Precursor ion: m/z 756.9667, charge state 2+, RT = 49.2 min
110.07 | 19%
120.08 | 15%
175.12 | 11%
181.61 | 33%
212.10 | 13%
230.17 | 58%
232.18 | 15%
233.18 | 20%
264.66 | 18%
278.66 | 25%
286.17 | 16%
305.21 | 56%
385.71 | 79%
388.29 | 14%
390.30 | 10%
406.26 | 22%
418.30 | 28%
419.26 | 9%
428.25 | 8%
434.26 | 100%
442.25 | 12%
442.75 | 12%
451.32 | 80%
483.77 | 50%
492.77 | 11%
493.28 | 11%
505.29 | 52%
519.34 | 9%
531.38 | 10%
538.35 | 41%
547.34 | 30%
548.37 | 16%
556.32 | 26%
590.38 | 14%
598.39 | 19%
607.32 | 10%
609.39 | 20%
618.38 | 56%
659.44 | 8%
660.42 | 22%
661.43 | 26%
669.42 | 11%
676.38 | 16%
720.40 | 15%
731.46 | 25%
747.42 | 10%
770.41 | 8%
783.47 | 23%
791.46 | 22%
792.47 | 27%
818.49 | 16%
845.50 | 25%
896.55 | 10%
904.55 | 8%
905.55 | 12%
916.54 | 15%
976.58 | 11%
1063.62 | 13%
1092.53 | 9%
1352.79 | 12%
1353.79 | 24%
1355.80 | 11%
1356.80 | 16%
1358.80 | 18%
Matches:
1) [+304.2071]-EILMIASK[+304.2071]	0.99
Modified residues: a TMTpro tag on the N-terminus and a TMTpro tag on K8; Theoretical neutral mass: 1511.9242 Da; Matched intensity: 28%; Cleavages seen: 7 of 7; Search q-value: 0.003; Source protein: Protein SPT2 homolog (SPTY2D1, Q68D10); Residues: 5-12; Measured neutral mass: 1511.919 Da
Peaks accounted for:
mz,ion
305.21,tag ion
406.26,a1
434.26,b1
451.32,y1
519.34,a2
538.35,y2
547.34,b2
609.39,y3
660.42,b3
791.46,b4
904.55,b5

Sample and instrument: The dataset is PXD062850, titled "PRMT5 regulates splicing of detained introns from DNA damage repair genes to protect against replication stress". Sample from Homo sapiens. Sample details: material: Merkel cell carcinoma cells. Proteins were cut into peptides with trypsin. MS/MS on Orbitrap Eclipse, fragmentation by HCD.